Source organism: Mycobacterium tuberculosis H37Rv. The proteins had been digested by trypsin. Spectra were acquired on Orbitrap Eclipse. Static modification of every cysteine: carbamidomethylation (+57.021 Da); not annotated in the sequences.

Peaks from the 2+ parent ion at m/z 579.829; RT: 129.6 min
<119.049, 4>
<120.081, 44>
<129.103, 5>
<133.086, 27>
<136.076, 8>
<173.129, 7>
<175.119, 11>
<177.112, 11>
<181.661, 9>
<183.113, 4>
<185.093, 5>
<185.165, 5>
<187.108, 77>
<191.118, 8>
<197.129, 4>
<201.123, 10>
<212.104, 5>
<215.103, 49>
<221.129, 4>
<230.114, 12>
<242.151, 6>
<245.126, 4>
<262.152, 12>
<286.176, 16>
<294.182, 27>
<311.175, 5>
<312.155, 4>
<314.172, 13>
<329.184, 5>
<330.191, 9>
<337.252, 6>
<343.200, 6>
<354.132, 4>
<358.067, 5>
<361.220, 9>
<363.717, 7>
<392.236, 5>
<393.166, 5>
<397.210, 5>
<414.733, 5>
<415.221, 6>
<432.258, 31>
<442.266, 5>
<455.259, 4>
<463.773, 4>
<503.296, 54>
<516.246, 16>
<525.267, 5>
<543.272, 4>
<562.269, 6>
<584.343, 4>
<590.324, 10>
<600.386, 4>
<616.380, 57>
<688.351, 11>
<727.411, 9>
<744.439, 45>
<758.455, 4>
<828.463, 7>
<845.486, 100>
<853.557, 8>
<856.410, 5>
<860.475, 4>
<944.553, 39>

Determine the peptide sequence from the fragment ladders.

The uncharged mass of the precursor at m/z 579.829 (2+) is 1157.643 Da.

For the y series, read from the C-terminus and start from water plus a proton (19.018):
y1 175.119: +156.101 = R
y2 262.152: +87.033 = S
y3 361.220: +99.068 = V
y4 432.258: +71.038 = A
y5 503.296: +71.038 = A
y6 616.380: +113.084 = L/I
y7 744.439: +128.059 = Q
y8 845.486: +101.047 = T
y9 944.553: +99.067 = V
From: last y ion; to: whole peptide (MH+); difference: 214.10 = perhaps D + V (order unknown)

b series, N-terminal end first, starting from the mass of a proton (1.007):
b2 215.103: +214.096 = perhaps D + V (order unknown)
b3 314.172: +99.069 = V
b4 415.221: +101.049 = T
b5 543.272: +128.051 = Q

Combined: <gap 214.096>VTQLAAVSR. These steps give only the mass of each gap. L = Leu or Ile.

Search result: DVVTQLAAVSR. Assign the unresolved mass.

214.096: DV, 214.095 by calculation
Peptide mass: 1157.640 Da (calculated).

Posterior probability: 0.99
Annotated peaks:
  173.129 internal VT-CO
  175.119 y1
  183.113 internal VT-H2O
  187.108 a2
  201.123 internal VT
  212.104 internal TQ-H2O
  215.103 b2
  230.114 internal TQ
  242.151 internal QL
  245.126 y2-NH3
  262.152 y2
  286.176 a3
  311.175 internal VTQ-H2O
  314.172 b3
  329.184 internal VTQ
  343.200 internal TQL
  361.220 y3
  363.717 y7-H2O^2+
  397.210 b4-H2O
  414.733 y8-NH3^2+
  415.221 b4
  432.258 y4
  442.266 internal VTQL
  463.773 y9-H2O^2+
  503.296 y5
  525.267 b5-H2O
  543.272 b5
  616.380 y6
  744.439 y7
  828.463 y8-NH3
  845.486 y8
  944.553 y9